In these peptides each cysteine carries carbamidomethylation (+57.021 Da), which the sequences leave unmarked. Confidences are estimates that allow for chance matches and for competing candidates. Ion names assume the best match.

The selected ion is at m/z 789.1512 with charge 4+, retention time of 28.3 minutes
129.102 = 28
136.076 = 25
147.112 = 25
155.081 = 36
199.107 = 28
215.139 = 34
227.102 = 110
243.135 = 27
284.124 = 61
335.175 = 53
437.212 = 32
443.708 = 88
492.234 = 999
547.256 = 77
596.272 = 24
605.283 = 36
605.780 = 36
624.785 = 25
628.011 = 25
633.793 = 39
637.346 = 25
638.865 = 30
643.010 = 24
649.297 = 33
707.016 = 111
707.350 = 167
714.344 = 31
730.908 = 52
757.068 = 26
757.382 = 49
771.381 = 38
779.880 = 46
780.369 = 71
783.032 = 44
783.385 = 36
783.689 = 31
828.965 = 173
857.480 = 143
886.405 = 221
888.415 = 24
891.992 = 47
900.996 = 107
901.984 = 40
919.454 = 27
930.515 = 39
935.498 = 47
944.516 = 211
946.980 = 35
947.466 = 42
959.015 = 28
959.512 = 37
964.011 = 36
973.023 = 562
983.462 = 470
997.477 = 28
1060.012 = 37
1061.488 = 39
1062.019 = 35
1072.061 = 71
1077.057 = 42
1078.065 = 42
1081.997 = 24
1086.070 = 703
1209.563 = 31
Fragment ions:
y1	147.112
y3	335.175
y5	547.256
y9	886.405
y9 2+	443.708
y10	983.462
y10 2+	492.234
y12	1209.563
y12 2+	605.283
y13 2+	633.793
b10 2+	638.865
b12 2+	730.908
b14 2+	828.965
b15 2+	857.480
b16 2+	900.996
b17 2+	944.516
b18 2+	973.023
b20 2+	1086.070
y1-H2O	129.102
y12-H2O 2+	596.272
y13-H2O 2+	624.785
b16-H2O 2+	891.992
b17-H2O 2+	935.498
b18-H2O 2+	964.011
b20-H2O 2+	1077.057
internal GP	155.081
internal PE-CO	199.107
internal PE	227.102
internal GPE	284.124
internal PPGGQ	437.212
y12 2+ iso1	605.780
Peptide: RQQQQLLQPRPSPVGSSGPEPPGGQPDGMK (90%)
Mods: none
Formula: C133H217N43O44S
Precursor mass error: -0.9 ppm
Share of listed intensity explained: 77%
Precursor neutral mass: 3152.576 Da
Order not fixed by the main ion series: R1-R10, P11-S12, P13-V14, P19-E20, P22-Q25, P26-D27, G28-M29

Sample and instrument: Conditions of this sample: run type: standard. The fragmentation method was HCD. These are synthetic peptides, not a digest.